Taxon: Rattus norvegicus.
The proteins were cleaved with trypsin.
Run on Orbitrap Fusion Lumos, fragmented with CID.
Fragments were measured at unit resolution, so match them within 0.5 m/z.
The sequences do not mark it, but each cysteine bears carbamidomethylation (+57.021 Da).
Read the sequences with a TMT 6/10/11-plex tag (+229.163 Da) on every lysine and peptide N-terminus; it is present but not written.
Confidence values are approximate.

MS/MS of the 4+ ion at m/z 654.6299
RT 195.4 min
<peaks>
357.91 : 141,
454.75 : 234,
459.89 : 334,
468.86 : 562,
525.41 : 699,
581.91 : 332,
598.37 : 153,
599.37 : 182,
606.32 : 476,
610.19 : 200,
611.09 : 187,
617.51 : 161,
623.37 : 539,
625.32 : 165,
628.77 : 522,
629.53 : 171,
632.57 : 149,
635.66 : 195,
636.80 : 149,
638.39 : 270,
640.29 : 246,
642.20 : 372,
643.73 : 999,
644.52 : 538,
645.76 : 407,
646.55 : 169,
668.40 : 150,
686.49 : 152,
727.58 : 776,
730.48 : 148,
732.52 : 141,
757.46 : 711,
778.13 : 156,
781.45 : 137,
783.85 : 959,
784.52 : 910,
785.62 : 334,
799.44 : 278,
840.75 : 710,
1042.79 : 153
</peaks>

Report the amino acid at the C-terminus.
Arginine [R].

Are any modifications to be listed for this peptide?
No, there is none to report.

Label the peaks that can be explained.
468.86,b7++
525.41,b8++
581.91,b9++
599.37,b4
635.66,y14+++
727.58,y10++
781.45,b6-H2O
783.85,y11++
799.44,b6
840.75,y12++
1042.79,b17++

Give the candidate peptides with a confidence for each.
AQGLISHIIYAQTLVMDKR
Confidence: almost certain, 99%

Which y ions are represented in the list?
y10, y11, y12 and y14.

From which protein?
Glycine N-acyltransferase-like protein (Glyatl1, B1H250), residues 239 to 257.

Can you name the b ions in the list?
b4, b6, b7, b8, b9 and b17.